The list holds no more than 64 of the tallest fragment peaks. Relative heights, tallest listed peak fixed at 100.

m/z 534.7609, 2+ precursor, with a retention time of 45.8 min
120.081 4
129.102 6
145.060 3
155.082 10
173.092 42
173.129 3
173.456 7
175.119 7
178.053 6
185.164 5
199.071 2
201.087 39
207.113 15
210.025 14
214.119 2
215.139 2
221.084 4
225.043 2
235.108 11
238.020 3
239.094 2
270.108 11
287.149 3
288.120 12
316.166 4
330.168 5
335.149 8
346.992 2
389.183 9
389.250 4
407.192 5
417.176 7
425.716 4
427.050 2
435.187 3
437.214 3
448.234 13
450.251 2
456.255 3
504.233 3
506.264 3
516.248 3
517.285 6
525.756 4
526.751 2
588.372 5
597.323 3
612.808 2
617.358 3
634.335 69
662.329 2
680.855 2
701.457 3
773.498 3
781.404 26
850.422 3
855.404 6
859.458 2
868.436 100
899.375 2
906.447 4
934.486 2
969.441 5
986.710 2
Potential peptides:
#1 AESFVSIC(+57.02)R (99%)
Modifications: carbamidomethylation on C8
Bonds covered: 6 of 8
Source protein: Triosephosphate isomerase (tpiA, Q3ZXC5)
Protein positions: 236-244
Organism: Dehalococcoides mccartyi
Residues the ladder does not order: A1-E2, V5-S6
Annotation:
m/z 120.08: F immonium
m/z 173.09: a2+
m/z 175.12: y1+
m/z 201.09: b2+
m/z 207.11: int. SF-CO
m/z 235.11: int. SF
m/z 270.11: b3-H2O+
m/z 288.12: b3+
m/z 335.15: y2+
m/z 407.19: a4+
m/z 417.18: b4-H2O+
m/z 425.72: y7-H2O++
m/z 435.19: b4+
m/z 448.23: y3+
m/z 516.25: b5-H2O+
m/z 525.76: p-H2O++
m/z 634.34: y5+
m/z 781.40: y6+
m/z 850.42: y7-H2O+
m/z 868.44: y7+

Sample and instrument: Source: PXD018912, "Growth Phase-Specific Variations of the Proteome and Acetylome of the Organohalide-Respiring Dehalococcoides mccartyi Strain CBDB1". Sample organism: Dehalococcoides mccartyi CBDB1. The study examines how the proteome and the lysine acetylome of the organohalide-respiring bacterium Dehalococcoides mccartyi strain CBDB1 change across growth phases when it grows on 1,2,3-trichlorobenzene. Triplicate cultures were harvested in exponential and stationary phase. A second experiment also covered the inoculum and a control culture without electron acceptor, alongside transcript quantification of reductive dehalogenase genes. Experimental condition: strain: CBDB1; material: cells; medium: carbonate-buffered synthetic medium with acetate, hydrogen and 1,2,3-trichlorobenzene. Cleaved with trypsin.